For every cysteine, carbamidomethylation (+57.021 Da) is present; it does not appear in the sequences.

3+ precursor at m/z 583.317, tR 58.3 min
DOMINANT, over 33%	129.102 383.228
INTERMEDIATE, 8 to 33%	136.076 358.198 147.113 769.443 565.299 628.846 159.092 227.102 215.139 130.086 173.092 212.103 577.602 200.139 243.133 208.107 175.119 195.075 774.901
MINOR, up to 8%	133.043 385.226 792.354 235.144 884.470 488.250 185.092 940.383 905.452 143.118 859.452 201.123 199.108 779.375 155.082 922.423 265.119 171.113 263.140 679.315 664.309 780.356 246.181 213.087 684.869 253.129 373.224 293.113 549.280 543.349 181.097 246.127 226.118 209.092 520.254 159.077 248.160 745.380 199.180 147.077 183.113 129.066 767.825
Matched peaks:
- 147.113: y1
- 246.181: y2
- 543.349: y5
- 769.443: y7
- 385.226: y7++
- 884.470: y8
- 628.846: y11++
- 774.901: y13++
- 200.139: b2
- 129.102: y1-H2O
- 130.086: y1-NH3
- 183.113: b2-NH3
- 373.224: int PFK
- 488.250: int PFKD
- 136.076: imm. Y
Interpretation: AKYEPFKDPESPIVK - very strong, 99%
Mods: none; Theoretical neutral mass: 1746.9192 Da; Share of listed intensity explained: 40%; Organism: Nematostella vectensis; Residues the ladder does not order: A1-K2, Y3-E4, P5-K7, P9-E10, S11-I13

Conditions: The sample under study is from Nematostella vectensis. For digestion, trypsin was used. MS instrument: Q Exactive | fragmentation: HCD.